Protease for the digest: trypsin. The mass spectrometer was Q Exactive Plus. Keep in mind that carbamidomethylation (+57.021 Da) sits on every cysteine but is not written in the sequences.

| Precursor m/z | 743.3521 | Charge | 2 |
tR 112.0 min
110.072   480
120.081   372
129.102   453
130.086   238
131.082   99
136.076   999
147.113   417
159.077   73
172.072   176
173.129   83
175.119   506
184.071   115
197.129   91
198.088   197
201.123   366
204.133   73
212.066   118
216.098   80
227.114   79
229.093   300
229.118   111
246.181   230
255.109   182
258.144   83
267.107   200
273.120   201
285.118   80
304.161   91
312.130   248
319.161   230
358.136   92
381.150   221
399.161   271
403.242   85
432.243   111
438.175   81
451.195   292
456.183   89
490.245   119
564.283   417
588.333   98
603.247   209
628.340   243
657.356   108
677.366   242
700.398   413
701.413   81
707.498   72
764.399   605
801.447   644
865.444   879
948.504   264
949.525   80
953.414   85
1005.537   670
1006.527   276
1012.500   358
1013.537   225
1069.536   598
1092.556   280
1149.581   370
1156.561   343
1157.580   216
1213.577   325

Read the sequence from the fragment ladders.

A precursor at m/z 743.3521 with charge 2+ means a neutral mass of 1484.690 Da.

y-ion ladder, read starting at the C-terminus, from H2O plus a proton (19.018):
y1 175.119: +156.101 = R
y2 304.161: +129.042 = E
y3 451.195: +147.034 = M(+15.99)
y4 564.283: +113.088 = L/I
y5 677.366: +113.083 = L/I
y6 764.399: +87.033 = S
y7 865.444: +101.045 = T
y8 1012.500: +147.056 = F
y9 1069.536: +57.036 = G
y10 1156.561: +87.025 = S
y11 1213.577: +57.016 = G
From the final y ion to the whole peptide (MH+): 272.12 = residues not identified by this step

From the N-terminus, the b series, with one proton (1.007) as its origin:
b? 172.072: +171.065 = possibly G + N
b? 273.120: +101.048 = T

Partial sequence: <171.065>TGSGFTSLLM(ox)ER. L = Leu or Ile.

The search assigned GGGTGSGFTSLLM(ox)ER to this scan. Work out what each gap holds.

GGG accounts for the 171.065 gap (calc. 171.064).
Its calculated mass is 1484.693 Da, and the precursor gives 1484.690.

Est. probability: 99%
Labelled peaks: 175.119 is y(1) +R, 304.161 is y(2) +E, 451.195 is y(3) +M(ox), 564.283 is y(4) +L, 677.366 is y(5) +L, 764.399 is y(6) +S, 865.444 is y(7) +T, 1012.500 is y(8) +F, 1069.536 is y(9) +G, 1156.561 is y(10) +S, 1213.577 is y(11) +G, 172.072 is b(3) +GGG, 273.120 is b(4) +T, 700.398 is y(6)-CH4SO, 801.447 is y(7)-CH4SO, 1005.537 is y(9)-CH4SO, 255.109 is b(4)-H2O, 312.130 is b(5)-H2O, 399.161 is b(6)-H2O, 456.183 is b(7)-H2O, 603.247 is b(8)-H2O, 198.088 is internal GGT-H2O, 216.098 is internal GGT, 120.081 is imm(F)